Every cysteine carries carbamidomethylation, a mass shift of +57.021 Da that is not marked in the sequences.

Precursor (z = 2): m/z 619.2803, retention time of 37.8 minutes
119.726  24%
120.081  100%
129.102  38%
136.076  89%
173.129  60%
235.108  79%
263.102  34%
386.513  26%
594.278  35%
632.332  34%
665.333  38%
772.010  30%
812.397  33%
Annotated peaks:
ion	m/z
Imm-F	120.081
y1-H2O	129.102
Imm-Y	136.076
a2	235.108
b2	263.102
y6	594.278
y7	665.333
y8	812.397
Candidates, best first:
1) DFYFAFGGADK - 90%
Molecular formula: C60H76N12O17; Precursor error: +0.7 ppm; Intensity explained: 72%; Cleavages seen: 4 of 10; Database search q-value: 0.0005; From protein: Uncharacterized protein (H312_00967, A0A059F302); Organism: Anncaliia algerae; Measured neutral mass: 1236.546 Da; Order not fixed by the main ion series: D1-F2, F6-K11

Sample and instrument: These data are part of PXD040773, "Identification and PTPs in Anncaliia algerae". The sample originates from Anncaliia algerae. Experimental condition: material: purified polar tubes from germinated spores; extract: sequential extract: 2.5% SDS, then 2.5% SDS with 100 mM DTT. The protease here was trypsin. Which instrument and fragmentation? Q Exactive HF and HCD.